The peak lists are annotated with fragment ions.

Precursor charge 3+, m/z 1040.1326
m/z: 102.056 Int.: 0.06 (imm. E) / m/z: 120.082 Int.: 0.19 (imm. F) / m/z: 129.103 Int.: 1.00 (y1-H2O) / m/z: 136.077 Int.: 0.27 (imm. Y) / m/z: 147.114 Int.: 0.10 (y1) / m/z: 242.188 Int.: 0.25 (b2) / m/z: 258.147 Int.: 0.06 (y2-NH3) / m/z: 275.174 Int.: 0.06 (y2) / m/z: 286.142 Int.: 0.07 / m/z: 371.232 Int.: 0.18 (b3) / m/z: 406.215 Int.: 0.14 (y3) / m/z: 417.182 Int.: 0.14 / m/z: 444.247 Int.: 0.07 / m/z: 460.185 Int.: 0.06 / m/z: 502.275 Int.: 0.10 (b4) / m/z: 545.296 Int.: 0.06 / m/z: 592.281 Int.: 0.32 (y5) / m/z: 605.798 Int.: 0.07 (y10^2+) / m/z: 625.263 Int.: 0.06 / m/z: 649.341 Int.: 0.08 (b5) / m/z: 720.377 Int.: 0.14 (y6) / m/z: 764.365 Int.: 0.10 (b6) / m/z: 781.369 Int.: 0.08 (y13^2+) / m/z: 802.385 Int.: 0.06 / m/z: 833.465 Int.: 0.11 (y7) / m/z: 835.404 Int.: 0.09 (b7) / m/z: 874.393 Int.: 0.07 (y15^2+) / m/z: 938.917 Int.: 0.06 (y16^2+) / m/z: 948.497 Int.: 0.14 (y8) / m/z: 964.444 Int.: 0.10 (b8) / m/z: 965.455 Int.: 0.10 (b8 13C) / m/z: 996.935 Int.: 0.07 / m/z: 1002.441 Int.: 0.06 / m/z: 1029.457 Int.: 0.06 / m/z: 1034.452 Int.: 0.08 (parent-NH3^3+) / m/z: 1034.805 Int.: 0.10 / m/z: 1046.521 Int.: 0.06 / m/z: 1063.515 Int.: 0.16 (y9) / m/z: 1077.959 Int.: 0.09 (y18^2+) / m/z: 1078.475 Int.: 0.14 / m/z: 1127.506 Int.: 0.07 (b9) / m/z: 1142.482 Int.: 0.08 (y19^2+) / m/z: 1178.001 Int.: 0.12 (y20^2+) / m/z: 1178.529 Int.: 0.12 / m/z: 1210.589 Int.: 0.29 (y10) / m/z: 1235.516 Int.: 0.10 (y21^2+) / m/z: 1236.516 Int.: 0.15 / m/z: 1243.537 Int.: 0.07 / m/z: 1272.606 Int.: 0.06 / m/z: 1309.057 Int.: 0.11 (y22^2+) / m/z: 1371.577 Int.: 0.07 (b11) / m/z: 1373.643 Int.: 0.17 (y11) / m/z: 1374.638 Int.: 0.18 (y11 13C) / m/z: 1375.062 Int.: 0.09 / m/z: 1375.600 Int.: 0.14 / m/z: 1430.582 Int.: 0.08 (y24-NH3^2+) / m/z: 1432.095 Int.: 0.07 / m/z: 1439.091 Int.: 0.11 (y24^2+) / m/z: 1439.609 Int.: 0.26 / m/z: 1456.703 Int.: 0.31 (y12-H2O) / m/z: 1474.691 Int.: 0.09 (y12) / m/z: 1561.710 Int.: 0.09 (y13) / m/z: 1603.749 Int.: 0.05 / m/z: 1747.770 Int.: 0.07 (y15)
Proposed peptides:
1. LKEMFDAEYDEGESTYFDDLKGEMQK	99%
Calculated mass: 3117.3471 Da
Error: +9.3 ppm
Matched intensity: 75%
Order taken from the database: L1-K2, G12-E13, G22-E23

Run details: The sample is from Homo sapiens. The sample: extract: whole proteome; method: triplex SILAC (light/medium/heavy), basic reversed-phase fractionation, Q Exactive; silac mix: light lenalidomide 1 uM, medium lenalidomide 10 uM, heavy DMSO; fraction: 01. The proteins were cleaved with trypsin. The method of fragmentation was HCD.